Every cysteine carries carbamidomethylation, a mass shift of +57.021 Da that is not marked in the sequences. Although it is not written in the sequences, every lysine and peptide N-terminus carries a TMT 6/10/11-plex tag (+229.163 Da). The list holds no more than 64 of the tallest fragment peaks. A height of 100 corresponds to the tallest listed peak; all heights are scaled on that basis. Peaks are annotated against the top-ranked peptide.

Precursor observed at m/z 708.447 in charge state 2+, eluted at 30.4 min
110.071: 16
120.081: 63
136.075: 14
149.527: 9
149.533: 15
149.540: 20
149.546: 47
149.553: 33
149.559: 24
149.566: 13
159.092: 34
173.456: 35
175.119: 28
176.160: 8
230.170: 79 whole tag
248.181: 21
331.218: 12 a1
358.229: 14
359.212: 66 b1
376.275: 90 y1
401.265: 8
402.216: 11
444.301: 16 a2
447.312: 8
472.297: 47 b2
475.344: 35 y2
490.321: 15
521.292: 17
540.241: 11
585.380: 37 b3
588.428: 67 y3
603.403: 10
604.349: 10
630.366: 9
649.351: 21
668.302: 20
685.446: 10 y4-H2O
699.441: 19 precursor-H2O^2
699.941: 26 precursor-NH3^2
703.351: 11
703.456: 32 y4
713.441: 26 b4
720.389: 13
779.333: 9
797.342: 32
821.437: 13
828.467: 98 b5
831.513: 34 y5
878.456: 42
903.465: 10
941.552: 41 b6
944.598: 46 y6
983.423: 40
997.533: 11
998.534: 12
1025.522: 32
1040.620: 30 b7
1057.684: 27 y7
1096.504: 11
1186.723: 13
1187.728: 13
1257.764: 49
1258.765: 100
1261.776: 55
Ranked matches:
1) EILQDLVK - 99%
Mods: only the fixed ones
Monoisotopic mass: 1414.8801 Da
Cleavages seen: 7 of 7
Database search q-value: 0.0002
Taxon: Homo sapiens
Observed mass: 1414.879 Da
Order not shown by the fragments: none

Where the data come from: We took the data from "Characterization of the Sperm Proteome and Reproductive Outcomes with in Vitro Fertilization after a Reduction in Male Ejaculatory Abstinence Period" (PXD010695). The sample originates from Homo sapiens. Experimental condition: material: sperm from semen; clinical group: normal. Protein digestion was performed with trypsin. Peptides were fragmented with HCD and the spectra were recorded on Orbitrap Fusion.